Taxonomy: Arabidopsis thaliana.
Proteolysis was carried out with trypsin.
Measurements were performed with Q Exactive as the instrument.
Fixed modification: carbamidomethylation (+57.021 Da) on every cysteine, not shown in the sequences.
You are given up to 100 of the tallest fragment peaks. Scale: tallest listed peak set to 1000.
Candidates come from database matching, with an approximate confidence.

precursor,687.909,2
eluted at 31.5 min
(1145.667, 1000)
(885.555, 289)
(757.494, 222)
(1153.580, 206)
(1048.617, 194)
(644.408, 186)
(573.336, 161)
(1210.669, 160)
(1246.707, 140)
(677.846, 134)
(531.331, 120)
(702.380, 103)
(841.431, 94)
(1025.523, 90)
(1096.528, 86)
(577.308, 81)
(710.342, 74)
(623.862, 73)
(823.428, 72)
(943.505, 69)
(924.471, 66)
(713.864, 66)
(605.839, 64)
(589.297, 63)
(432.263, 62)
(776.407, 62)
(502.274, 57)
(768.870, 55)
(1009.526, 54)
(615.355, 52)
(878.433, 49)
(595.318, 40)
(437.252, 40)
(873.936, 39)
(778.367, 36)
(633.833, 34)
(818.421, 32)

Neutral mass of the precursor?
First m/z − 1.00728, then × 2: 1373.803 Da.

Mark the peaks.
432.263 y4; 531.331 y5 +V; 644.408 y6 +L; 757.494 y7 +L; 885.555 y8 +Q; 1048.617 y9 +Y; 1145.667 y10 +P; 573.336 y10++; 1246.707 y11 +T; 623.862 y11++; 615.355 y11-NH3++

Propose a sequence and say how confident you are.
KTPYQLLVVASR
ID confidence: 0.99

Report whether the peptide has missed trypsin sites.
The number of missed sites is 1: after K1.

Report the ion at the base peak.
m/z 1145.667 corresponds to y10, i.e. the last 10 residues (PYQLLVVASR), charge 1+.

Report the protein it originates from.
Maltase (AT9943_LOCUS18913, A0A7G2FDZ4), residues 1186 to 1197; the same sequence is also encoded elsewhere (other genes: 1).

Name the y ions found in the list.
y4, y5, y6, y7, y8, y9, y10 and y11.